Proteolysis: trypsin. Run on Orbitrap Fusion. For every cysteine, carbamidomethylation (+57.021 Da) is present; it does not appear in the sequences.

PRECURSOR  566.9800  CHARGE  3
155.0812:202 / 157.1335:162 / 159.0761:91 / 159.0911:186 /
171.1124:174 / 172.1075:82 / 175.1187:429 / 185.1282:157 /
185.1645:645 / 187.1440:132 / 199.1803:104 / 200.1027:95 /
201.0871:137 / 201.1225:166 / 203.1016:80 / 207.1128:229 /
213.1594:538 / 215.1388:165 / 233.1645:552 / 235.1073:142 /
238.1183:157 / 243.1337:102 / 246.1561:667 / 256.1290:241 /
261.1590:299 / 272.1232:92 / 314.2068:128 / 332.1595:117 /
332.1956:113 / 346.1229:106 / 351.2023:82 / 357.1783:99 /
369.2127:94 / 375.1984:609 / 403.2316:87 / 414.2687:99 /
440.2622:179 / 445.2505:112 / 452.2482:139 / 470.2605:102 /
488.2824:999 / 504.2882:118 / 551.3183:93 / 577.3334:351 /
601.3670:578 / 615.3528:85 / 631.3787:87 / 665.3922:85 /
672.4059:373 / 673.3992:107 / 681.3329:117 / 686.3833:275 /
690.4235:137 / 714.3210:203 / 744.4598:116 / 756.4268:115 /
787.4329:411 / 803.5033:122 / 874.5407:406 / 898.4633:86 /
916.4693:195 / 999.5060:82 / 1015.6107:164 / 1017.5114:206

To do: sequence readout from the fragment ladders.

The precursor, m/z 566.9800 with charge state 3+, has neutral mass 1697.918 Da.

y series (read from the C-terminus; start 19.018, water plus a proton):
y1 175.1187: +156.1009 = R
y2 246.1561: +71.0374 = A
y3 375.1984: +129.0423 = E
y4 488.2824: +113.0840 = L/I
y5 601.3670: +113.0846 = L/I
y6 672.4059: +71.0389 = A
y7 787.4329: +115.0270 = D
y8 916.4693: +129.0364 = E
y9 1017.5114: +101.0421 = T
Taking the last y ion from MH+ leaves 681.41 = a gap, not read here

b-ion ladder, read starting at the N-terminus, from a single proton (1.007):
b2 213.1594: +212.1521 = possibly L/I + V (order not shown)
b3 314.2068: +101.0474 = T

The complement of y 1017.5114 lies 368.21 from b 314.2068: a gap, not read here

Result: [212.1521 Da]T[368.21 Da]TEDALLEAR, incomplete where a mass is shown. L is written for L/I.

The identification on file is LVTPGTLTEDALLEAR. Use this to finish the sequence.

The gap of 212.1521 is LV, calculated 212.152.
The gap of 368.21 is PGTL, calculated 368.206.
Its calculated mass is 1697.920 Da, and the precursor gives 1697.918.

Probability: 0.99
Fragment assignments:
ion	m/z
internal-PG	155.0812
internal-AL-CO	157.1335
internal-GT	159.0761
y1	175.1187
internal-AL	185.1282
a2	185.1645
internal-TL-CO	187.1440
internal-EA	201.0871
internal-VT	201.1225
b2	213.1594
internal-TL	215.1388
internal-TPG-H2O	238.1183
internal-LE	243.1337
y2	246.1561
internal-TPG	256.1290
b3	314.2068
internal-TED	346.1229
internal-TPGT	357.1783
internal-PGTL	369.2127
y3	375.1984
internal-PGTLT	470.2605
y4	488.2824
b6-H2O	551.3183
y5	601.3670
y6	672.4059
y7	787.4329
y8-H2O	898.4633
y8	916.4693
y9-H2O	999.5060
y9	1017.5114
Probably mixed in: FLALLPYAVK/2 at m/z 567.85, with b2 261.1590, b3 332.1956, y5 577.3334, y7 803.5033, y8 874.5407